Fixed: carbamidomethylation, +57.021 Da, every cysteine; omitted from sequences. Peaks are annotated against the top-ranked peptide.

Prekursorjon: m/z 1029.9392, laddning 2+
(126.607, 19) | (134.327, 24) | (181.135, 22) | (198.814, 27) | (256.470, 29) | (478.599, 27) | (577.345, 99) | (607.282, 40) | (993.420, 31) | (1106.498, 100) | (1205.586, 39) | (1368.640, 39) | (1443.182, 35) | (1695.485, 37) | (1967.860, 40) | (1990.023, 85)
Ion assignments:
mz,ion
607.282,y5+
993.420,y9+
1106.498,y10+ +I
1205.586,y11+ +V
1368.640,y12+ +Y
Putative IDs:
  ADNNM[Oxidation]EYVIEAADVDDMK, very likely
Explained intensity: 36%
Backbone bonds with an ion: 5 of 17
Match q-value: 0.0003

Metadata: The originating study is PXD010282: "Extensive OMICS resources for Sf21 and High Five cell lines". The study's record names Spodoptera frugiperda and Trichoplusia ni. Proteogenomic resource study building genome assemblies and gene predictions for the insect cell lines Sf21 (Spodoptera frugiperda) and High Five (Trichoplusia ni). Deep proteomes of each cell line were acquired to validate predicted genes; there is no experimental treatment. Sample details: strain: High Five; material: cells; extract: tryptic peptides, high pH reversed-phase prefractionated; method: MaxQuant Andromeda peak list, HCD FTMS. Protein digestion was performed with trypsin. The peak lists were processed by MaxQuant, which moves fragments of known charge to their 1+ m/z.